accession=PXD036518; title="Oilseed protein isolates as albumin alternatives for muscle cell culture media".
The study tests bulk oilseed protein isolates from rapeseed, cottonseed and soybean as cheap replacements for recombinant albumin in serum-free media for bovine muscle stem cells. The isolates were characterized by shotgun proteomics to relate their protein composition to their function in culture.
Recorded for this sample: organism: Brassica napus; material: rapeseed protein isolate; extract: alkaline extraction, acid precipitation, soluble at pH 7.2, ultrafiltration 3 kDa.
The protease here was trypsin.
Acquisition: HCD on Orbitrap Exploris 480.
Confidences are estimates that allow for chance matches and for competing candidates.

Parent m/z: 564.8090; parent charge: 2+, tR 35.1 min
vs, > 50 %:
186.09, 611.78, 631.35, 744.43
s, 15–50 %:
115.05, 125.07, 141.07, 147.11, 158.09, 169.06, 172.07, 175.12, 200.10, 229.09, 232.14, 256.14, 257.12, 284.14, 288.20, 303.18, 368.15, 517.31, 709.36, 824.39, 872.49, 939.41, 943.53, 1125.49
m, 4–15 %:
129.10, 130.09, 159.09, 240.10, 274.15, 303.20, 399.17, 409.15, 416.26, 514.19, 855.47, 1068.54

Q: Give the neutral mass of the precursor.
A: 1127.603 Da. Working: subtract the proton mass 1.00728 from the m/z, then multiply by 2.

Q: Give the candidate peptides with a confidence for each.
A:
- ANAQINTLAGR (near certain, 99%)

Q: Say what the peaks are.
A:
mz,ion
175.12,y1
232.14,y2
303.18,y3
416.26,y4
517.31,y5
631.35,y6
744.43,y7
872.49,y8
943.53,y9
186.09,b2
257.12,b3
855.47,y8-NH3
169.06,b2-NH3
240.10,b3-NH3
368.15,b4-NH3
158.09,a2
200.10,internal AQ

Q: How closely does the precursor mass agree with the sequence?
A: Error in ppm: -1.1 (calculated m/z 564.8096).

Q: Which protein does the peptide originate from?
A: Cruciferin BnC1 (BnC1, P33523, Brassica napus), residues 428 to 438; it is shared, with other genes numbering 14.

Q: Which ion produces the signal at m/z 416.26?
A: m/z 416.26: y4, the last 4 residues (LAGR), charge 1+.